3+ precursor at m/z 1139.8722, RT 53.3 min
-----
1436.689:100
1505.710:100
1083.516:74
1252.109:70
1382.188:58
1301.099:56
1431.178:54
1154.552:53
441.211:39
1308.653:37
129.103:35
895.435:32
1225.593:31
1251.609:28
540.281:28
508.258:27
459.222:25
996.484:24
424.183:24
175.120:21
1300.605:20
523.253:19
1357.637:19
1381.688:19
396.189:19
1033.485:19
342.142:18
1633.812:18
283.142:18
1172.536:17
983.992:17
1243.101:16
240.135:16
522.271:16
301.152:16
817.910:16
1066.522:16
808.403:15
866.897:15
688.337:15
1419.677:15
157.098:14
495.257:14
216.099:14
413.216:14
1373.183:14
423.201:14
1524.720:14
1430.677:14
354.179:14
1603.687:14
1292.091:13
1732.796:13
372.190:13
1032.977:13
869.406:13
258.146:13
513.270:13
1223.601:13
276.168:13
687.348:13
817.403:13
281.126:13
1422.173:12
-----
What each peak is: 1436.689: y14, 1505.710: y15-98, 1083.516: y10, 1252.109: y24-98(2+) M+1, 1382.188: y26-98(2+) M+1, 1301.099: y24(2+) M+1, 1154.552: y11, 441.211: b5-18, 129.103: a2, 895.435: y8, 1225.593: y12, 1251.609: y24-98(2+), 540.281: b6-18, 508.258: y4, 459.222: b5, 996.484: y9, 175.120: y1, 1300.605: y24(2+), 1381.688: y26-98(2+), 396.189: y7-17(2+), 1033.485: y19(2+) M+1, 1633.812: y16-98, 283.142: PNA internal, 983.992: y19-98(2+), 240.135: b3-18, 301.152: NSV internal, 817.910: y16-98(2+) M+1, 808.403: y7, 688.337: b7-17, 157.098: b2, 216.099: TN internal, 1430.677: y26(2+), 354.179: b4-18, 1603.687: y15, 1292.091: y24-17(2+), 372.190: b4, 1032.977: y19(2+), 258.146: b3, 276.168: y2, 687.348: b7-18, 817.403: y16-98(2+), 1422.173: y26-17(2+)
Top hit: VGTNSVFLGTVYDYGIKS[+79.9663]PNAASTSSNVTMTR (prob. 99%)
PTMs: phosphorylation on S18
Precursor mass error: -0.3 ppm
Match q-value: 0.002
Observed mass: 3416.595 Da
Stretches of unproven order: V1-G2, F7-L8, G9-D13, Y14-K17, P19-N20, S26-V28, T29-M30

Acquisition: Digestion of the proteins employed trypsin. Fragment spectra were generated by HCD and measured on Orbitrap Exploris 480.